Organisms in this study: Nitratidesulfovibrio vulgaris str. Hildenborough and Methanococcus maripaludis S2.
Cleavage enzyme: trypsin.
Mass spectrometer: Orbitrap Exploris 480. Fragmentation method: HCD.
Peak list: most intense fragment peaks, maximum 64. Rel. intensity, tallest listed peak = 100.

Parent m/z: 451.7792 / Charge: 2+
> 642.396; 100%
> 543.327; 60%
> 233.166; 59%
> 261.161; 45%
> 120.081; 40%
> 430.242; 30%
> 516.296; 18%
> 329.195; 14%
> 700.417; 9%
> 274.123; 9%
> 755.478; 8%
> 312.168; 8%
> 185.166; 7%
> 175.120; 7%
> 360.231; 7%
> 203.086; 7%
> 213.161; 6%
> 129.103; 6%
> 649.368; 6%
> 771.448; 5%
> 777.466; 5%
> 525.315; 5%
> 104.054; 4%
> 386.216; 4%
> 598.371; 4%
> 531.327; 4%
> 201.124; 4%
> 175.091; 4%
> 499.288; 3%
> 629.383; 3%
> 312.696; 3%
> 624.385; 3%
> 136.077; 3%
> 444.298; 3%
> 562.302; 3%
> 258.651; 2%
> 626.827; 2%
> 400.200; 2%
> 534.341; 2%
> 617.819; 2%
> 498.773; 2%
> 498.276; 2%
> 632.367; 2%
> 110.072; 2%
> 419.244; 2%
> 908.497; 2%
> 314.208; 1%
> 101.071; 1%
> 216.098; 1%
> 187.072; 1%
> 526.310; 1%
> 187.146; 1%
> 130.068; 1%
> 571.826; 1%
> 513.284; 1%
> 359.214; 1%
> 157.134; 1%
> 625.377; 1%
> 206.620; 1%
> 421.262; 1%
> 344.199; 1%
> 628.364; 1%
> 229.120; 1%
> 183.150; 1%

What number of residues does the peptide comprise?
Its length is 8 residues.

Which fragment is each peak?
120.081 imm. F
175.120 y1
185.166 int(LV-CO)
206.620 y4-H2O++
213.161 int(LV)
233.166 a2
261.161 b2
312.168 y3-NH3
312.696 y6-H2O++
314.208 int(VLT)
329.195 y3
360.231 b3
430.242 y4
525.315 y5-H2O
543.327 y5
624.385 y6-H2O
642.396 y6
755.478 y7

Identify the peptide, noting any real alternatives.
{"FLVLTPGR": "almost certain, 99%"}